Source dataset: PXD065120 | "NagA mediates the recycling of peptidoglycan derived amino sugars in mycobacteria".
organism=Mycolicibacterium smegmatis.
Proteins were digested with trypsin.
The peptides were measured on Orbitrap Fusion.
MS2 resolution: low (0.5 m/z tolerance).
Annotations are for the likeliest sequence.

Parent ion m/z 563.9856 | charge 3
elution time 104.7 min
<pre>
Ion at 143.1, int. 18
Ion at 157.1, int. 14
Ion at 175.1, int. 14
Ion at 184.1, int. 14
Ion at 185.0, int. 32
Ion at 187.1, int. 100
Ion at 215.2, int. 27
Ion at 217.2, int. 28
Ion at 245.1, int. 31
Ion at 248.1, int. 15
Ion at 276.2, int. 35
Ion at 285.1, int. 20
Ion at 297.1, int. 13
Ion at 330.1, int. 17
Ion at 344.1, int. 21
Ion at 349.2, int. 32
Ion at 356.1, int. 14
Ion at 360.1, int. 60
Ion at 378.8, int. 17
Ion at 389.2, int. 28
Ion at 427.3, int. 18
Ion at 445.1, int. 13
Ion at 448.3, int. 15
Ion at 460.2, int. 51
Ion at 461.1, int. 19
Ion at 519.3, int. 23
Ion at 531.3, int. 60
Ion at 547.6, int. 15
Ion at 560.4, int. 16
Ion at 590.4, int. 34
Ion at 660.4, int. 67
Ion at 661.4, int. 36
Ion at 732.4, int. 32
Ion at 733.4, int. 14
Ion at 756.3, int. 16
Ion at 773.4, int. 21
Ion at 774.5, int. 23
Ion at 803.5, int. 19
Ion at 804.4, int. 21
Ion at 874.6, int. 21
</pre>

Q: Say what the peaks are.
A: 248.1 [y2 +TK], 349.2 [y3 +T], 175.1 [y3++], 448.3 [y4 +V], 519.3 [y5 +A], 590.4 [y6 +A], 661.4 [y7 +A], 732.4 [y8 +A], 803.5 [y9 +A], 215.2 [b2 +TL], 330.1 [b3 +D], 427.3 [b4 +P], 774.5 [b7 +FVT], 756.3 [b7-H2O], 187.1 [a2], 733.4 [y8 M+1]

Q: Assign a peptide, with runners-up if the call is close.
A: TLDPFVTLAAAAAVTTK
Posterior probability: 0.99

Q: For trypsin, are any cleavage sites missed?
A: No missed sites.